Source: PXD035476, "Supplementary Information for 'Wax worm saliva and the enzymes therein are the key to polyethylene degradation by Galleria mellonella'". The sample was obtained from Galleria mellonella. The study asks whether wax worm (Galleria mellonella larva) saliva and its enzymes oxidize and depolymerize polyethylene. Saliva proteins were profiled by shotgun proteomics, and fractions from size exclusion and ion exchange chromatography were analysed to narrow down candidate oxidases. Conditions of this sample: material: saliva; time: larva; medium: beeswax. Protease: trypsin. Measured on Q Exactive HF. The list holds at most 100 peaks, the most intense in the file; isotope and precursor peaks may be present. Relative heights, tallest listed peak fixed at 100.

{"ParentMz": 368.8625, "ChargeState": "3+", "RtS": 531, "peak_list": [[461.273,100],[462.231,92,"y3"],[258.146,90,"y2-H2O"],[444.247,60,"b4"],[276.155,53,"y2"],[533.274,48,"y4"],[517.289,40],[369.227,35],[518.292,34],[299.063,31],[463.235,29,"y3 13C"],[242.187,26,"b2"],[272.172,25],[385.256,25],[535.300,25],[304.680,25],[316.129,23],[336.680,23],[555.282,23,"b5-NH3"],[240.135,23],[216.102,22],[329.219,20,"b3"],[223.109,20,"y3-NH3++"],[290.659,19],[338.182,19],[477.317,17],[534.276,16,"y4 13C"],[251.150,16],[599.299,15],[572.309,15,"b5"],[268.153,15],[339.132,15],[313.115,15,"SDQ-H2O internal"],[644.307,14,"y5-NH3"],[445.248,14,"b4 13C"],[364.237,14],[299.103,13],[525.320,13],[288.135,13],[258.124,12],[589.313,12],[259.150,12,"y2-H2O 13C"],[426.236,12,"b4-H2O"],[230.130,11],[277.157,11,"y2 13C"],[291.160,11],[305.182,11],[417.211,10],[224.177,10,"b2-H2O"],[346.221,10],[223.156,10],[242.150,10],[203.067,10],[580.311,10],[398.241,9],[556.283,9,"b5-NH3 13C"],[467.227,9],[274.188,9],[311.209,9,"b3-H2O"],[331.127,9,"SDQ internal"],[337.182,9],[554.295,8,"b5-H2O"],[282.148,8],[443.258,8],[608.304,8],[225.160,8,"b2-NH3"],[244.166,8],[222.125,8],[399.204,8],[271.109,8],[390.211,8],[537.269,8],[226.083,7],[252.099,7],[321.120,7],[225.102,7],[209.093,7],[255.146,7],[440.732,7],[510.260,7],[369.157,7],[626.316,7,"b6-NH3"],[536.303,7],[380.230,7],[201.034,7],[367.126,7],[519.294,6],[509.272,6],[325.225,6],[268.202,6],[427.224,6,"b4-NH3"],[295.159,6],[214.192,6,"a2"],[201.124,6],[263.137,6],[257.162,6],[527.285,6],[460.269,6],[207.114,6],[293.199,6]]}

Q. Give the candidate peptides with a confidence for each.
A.
1) KLSDQAWEK, probability 0.99

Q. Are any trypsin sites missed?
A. 1 missed, following K1.

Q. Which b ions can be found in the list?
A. b2, b3, b4 and b5.